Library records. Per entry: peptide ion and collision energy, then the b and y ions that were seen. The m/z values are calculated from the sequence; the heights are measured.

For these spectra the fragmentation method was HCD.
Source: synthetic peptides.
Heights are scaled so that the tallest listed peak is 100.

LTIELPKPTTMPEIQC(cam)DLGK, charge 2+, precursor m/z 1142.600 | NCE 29
```text
    MZ=147.113 | h=6 | id=y1
    MZ=204.134 | h=21 | id=y2
    MZ=215.139 | h=19 | id=b2
    MZ=317.218 | h=32 | id=y3
    MZ=328.223 | h=9 | id=b3
    MZ=432.245 | h=13 | id=y4
    MZ=457.266 | h=100 | id=b4
    MZ=570.350 | h=25 | id=b5
    MZ=592.276 | h=30 | id=y5
    MZ=720.334 | h=25 | id=y6
    MZ=745.355 | h=20 | id=y13 2+
    MZ=795.497 | h=6 | id=b7
    MZ=809.402 | h=5 | id=y14 2+
    MZ=833.419 | h=14 | id=y7
    MZ=846.966 | h=5 | id=b15 2+
    MZ=857.929 | h=64 | id=y15 2+
    MZ=914.471 | h=31 | id=y16 2+
    MZ=978.992 | h=8 | id=y17 2+
    MZ=984.494 | h=4 | id=b17 2+
    MZ=993.598 | h=5 | id=b9
    MZ=1035.534 | h=15 | id=y18 2+
    MZ=1059.514 | h=62 | id=y9
    MZ=1086.058 | h=5 | id=y19 2+
    MZ=1190.554 | h=13 | id=y10
    MZ=1225.686 | h=24 | id=b11
    MZ=1392.650 | h=5 | id=y12
    MZ=1451.781 | h=10 | id=b13
    MZ=1489.703 | h=98 | id=y13
    MZ=1564.865 | h=9 | id=b14
    MZ=1617.797 | h=8 | id=y14
    MZ=1692.924 | h=7 | id=b15
    MZ=1714.850 | h=76 | id=y15
```

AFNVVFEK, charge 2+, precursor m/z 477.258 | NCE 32
```text
    MZ=147.113 | h=25 | id=y1
    MZ=219.113 | h=45 | id=b2
    MZ=276.155 | h=31 | id=y2
    MZ=311.184 | h=1 | id=y5 2+
    MZ=333.156 | h=24 | id=b3
    MZ=423.224 | h=86 | id=y3
    MZ=432.224 | h=5 | id=b4
    MZ=441.740 | h=1 | id=y7 2+
    MZ=522.292 | h=68 | id=y4
    MZ=531.293 | h=1 | id=b5
    MZ=621.361 | h=36 | id=y5
    MZ=735.404 | h=100 | id=y6
    MZ=882.472 | h=9 | id=y7
```

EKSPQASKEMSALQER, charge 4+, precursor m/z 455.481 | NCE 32
```text
    MZ=173.092 | h=1 | id=b3 2+
    MZ=175.119 | h=23 | id=y1
    MZ=216.614 | h=2 | id=y3 2+
    MZ=258.145 | h=6 | id=b2
    MZ=273.156 | h=8 | id=y4 2+
    MZ=286.156 | h=3 | id=b8 3+
    MZ=304.162 | h=29 | id=y2
    MZ=345.177 | h=11 | id=b3
    MZ=417.212 | h=1 | id=y11 3+
    MZ=432.220 | h=100 | id=y3
    MZ=482.232 | h=1 | id=y8 2+
    MZ=492.249 | h=1 | id=y13 3+
    MZ=493.251 | h=1 | id=b9 2+
    MZ=521.259 | h=2 | id=y14 3+
    MZ=545.304 | h=41 | id=y4
    MZ=558.771 | h=1 | id=b10 2+
    MZ=563.958 | h=1 | id=y15 3+
    MZ=570.288 | h=4 | id=b5
    MZ=589.795 | h=3 | id=y10 2+
    MZ=602.287 | h=3 | id=b11 2+
    MZ=616.341 | h=14 | id=y5
    MZ=625.314 | h=5 | id=y11 2+
    MZ=637.806 | h=4 | id=b12 2+
    MZ=641.325 | h=3 | id=b6
    MZ=689.343 | h=1 | id=y12 2+
    MZ=694.348 | h=1 | id=b13 2+
    MZ=703.373 | h=10 | id=y6
    MZ=728.357 | h=2 | id=b7
    MZ=781.386 | h=1 | id=y14 2+
    MZ=834.414 | h=7 | id=y7
    MZ=856.452 | h=1 | id=b8
    MZ=963.456 | h=7 | id=y8
    MZ=1091.551 | h=1 | id=y9
```

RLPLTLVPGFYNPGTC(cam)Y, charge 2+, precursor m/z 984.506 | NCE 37
```text
    MZ=182.081 | h=2 | id=y1
    MZ=270.192 | h=7 | id=b2
    MZ=342.112 | h=47 | id=y2
    MZ=443.159 | h=8 | id=y3
    MZ=480.329 | h=5 | id=b4
    MZ=500.181 | h=3 | id=y4
    MZ=581.377 | h=8 | id=b5
    MZ=597.234 | h=100 | id=y5
    MZ=694.461 | h=35 | id=b6
    MZ=711.277 | h=5 | id=y6
    MZ=793.529 | h=71 | id=b7
    MZ=890.582 | h=1 | id=b8
    MZ=947.604 | h=7 | id=b9
    MZ=1094.672 | h=10 | id=b10
    MZ=1175.483 | h=3 | id=y10
    MZ=1257.735 | h=9 | id=b11
    MZ=1371.778 | h=41 | id=b12
    MZ=1525.853 | h=2 | id=b14
    MZ=1626.900 | h=1 | id=b15
```

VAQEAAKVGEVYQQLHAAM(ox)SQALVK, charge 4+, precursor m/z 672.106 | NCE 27
```text
    MZ=147.113 | h=9 | id=y1
    MZ=171.113 | h=49 | id=b2
    MZ=246.181 | h=7 | id=y2
    MZ=299.171 | h=21 | id=b3
    MZ=349.695 | h=1 | id=b7 2+
    MZ=359.265 | h=2 | id=y3
    MZ=399.229 | h=1 | id=b8 2+
    MZ=428.214 | h=8 | id=b4
    MZ=430.302 | h=2 | id=y4
    MZ=480.926 | h=1 | id=y13 3+
    MZ=492.261 | h=3 | id=b10 2+
    MZ=499.251 | h=3 | id=b5
    MZ=535.280 | h=10 | id=y14 3+
    MZ=536.284 | h=8 | id=y10 2+
    MZ=541.796 | h=1 | id=b11 2+
    MZ=568.303 | h=4 | id=y15 3+
    MZ=570.288 | h=5 | id=b6
    MZ=592.826 | h=6 | id=y11 2+
    MZ=611.317 | h=1 | id=y16 3+
    MZ=630.324 | h=15 | id=y17 3+
    MZ=645.393 | h=2 | id=y6
    MZ=656.856 | h=12 | id=y12 2+
    MZ=663.347 | h=6 | id=y18 3+
    MZ=698.383 | h=4 | id=b7
    MZ=706.045 | h=8 | id=y19 3+
    MZ=720.885 | h=19 | id=y13 2+
    MZ=729.725 | h=22 | id=y20 3+
    MZ=751.386 | h=2 | id=b14 2+
    MZ=753.404 | h=50 | id=y21 3+
    MZ=776.386 | h=2 | id=b22 3+
    MZ=792.428 | h=3 | id=y7
    MZ=796.418 | h=100 | id=y22 3+
    MZ=802.417 | h=44 | id=y14 2+
    MZ=839.104 | h=87 | id=y23 3+
    MZ=851.951 | h=12 | id=y15 2+
    MZ=862.783 | h=73 | id=y24 3+
    MZ=863.466 | h=76 | id=y8
    MZ=916.472 | h=5 | id=y16 2+
    MZ=934.503 | h=5 | id=y9
    MZ=944.983 | h=20 | id=y17 2+
    MZ=983.516 | h=8 | id=b10
    MZ=994.517 | h=11 | id=y18 2+
    MZ=1058.565 | h=2 | id=y19 2+
    MZ=1071.562 | h=6 | id=y10
    MZ=1082.584 | h=3 | id=b11
    MZ=1094.083 | h=2 | id=y20 2+
```

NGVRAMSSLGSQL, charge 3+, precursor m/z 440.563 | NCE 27
```text
    MZ=132.102 | h=4 | id=y1
    MZ=249.643 | h=35 | id=b5 2+
    MZ=347.193 | h=77 | id=y3
    MZ=427.241 | h=17 | id=b4
    MZ=487.248 | h=6 | id=b10 2+
    MZ=498.278 | h=100 | id=b5
    MZ=603.319 | h=10 | id=y12 2+
    MZ=822.403 | h=32 | id=y8
    MZ=973.488 | h=6 | id=b10
```

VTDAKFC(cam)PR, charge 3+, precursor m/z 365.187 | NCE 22
```text
    MZ=175.119 | h=1 | id=y1
    MZ=201.123 | h=6 | id=b2
    MZ=272.172 | h=2 | id=y2
    MZ=290.139 | h=1 | id=y4 2+
    MZ=316.150 | h=1 | id=b3
    MZ=354.187 | h=8 | id=y5 2+
    MZ=387.187 | h=1 | id=b4
    MZ=389.705 | h=29 | id=y6 2+
    MZ=432.202 | h=6 | id=y3
    MZ=447.219 | h=46 | id=y7 2+
    MZ=497.742 | h=100 | id=y8 2+
    MZ=579.271 | h=21 | id=y4
    MZ=707.366 | h=4 | id=y5
    MZ=778.403 | h=2 | id=y6
    MZ=893.430 | h=1 | id=y7
```

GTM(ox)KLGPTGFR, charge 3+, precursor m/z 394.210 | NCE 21
```text
    MZ=159.076 | h=18 | id=b2
    MZ=175.119 | h=2 | id=y1
    MZ=190.108 | h=1 | id=y3 2+
    MZ=274.149 | h=1 | id=b5 2+
    MZ=289.158 | h=19 | id=y5 2+
    MZ=302.660 | h=2 | id=b6 2+
    MZ=306.112 | h=1 | id=b3
    MZ=317.669 | h=3 | id=y6 2+
    MZ=322.187 | h=2 | id=y2
    MZ=351.186 | h=1 | id=b7 2+
    MZ=374.211 | h=1 | id=y7 2+
    MZ=379.209 | h=20 | id=y3
    MZ=401.710 | h=1 | id=b8 2+
    MZ=434.207 | h=1 | id=b4
    MZ=438.259 | h=17 | id=y8 2+
    MZ=480.257 | h=20 | id=y4
    MZ=511.776 | h=100 | id=y9 2+
    MZ=547.291 | h=3 | id=b5
    MZ=562.300 | h=1 | id=y10 2+
    MZ=577.309 | h=10 | id=y5
    MZ=604.312 | h=8 | id=b6
    MZ=634.331 | h=14 | id=y6
    MZ=747.415 | h=9 | id=y7
    MZ=875.510 | h=1 | id=y8
```

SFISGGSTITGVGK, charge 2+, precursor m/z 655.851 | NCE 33
```text
    MZ=147.113 | h=4 | id=y1
    MZ=204.134 | h=24 | id=y2
    MZ=235.108 | h=100 | id=b2
    MZ=303.203 | h=4 | id=y3
    MZ=348.192 | h=14 | id=b3
    MZ=360.224 | h=20 | id=y4
    MZ=435.224 | h=5 | id=b4
    MZ=461.272 | h=33 | id=y5
    MZ=482.259 | h=1 | id=y11 2+
    MZ=492.245 | h=1 | id=b5
    MZ=538.801 | h=2 | id=y12 2+
    MZ=549.267 | h=1 | id=b6
    MZ=574.356 | h=8 | id=y6
    MZ=675.404 | h=7 | id=y7
    MZ=737.346 | h=1 | id=b8
    MZ=762.436 | h=6 | id=y8
    MZ=819.457 | h=14 | id=y9
    MZ=876.479 | h=41 | id=y10
    MZ=963.511 | h=89 | id=y11
    MZ=1076.595 | h=20 | id=y12
```

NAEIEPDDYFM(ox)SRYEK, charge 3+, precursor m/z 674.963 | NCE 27
```text
    MZ=147.113 | h=4 | id=y1
    MZ=186.087 | h=56 | id=b2
    MZ=276.155 | h=1 | id=y2
    MZ=315.130 | h=42 | id=b3
    MZ=428.214 | h=6 | id=b4
    MZ=439.219 | h=2 | id=y3
    MZ=488.731 | h=1 | id=y7 2+
    MZ=557.257 | h=3 | id=b5
    MZ=570.263 | h=6 | id=y8 2+
    MZ=595.320 | h=1 | id=y4
    MZ=627.777 | h=7 | id=y9 2+
    MZ=682.352 | h=3 | id=y5
    MZ=685.290 | h=3 | id=y10 2+
    MZ=733.816 | h=100 | id=y11 2+
    MZ=798.338 | h=33 | id=y12 2+
    MZ=829.387 | h=2 | id=y6
    MZ=854.880 | h=41 | id=y13 2+
    MZ=884.363 | h=1 | id=b8
    MZ=919.401 | h=37 | id=y14 2+
    MZ=954.920 | h=4 | id=y15 2+
    MZ=976.456 | h=3 | id=y7
    MZ=1139.519 | h=3 | id=y8
    MZ=1254.546 | h=1 | id=y9
    MZ=1369.573 | h=1 | id=y10
    MZ=1466.626 | h=4 | id=y11
    MZ=1595.668 | h=1 | id=y12
```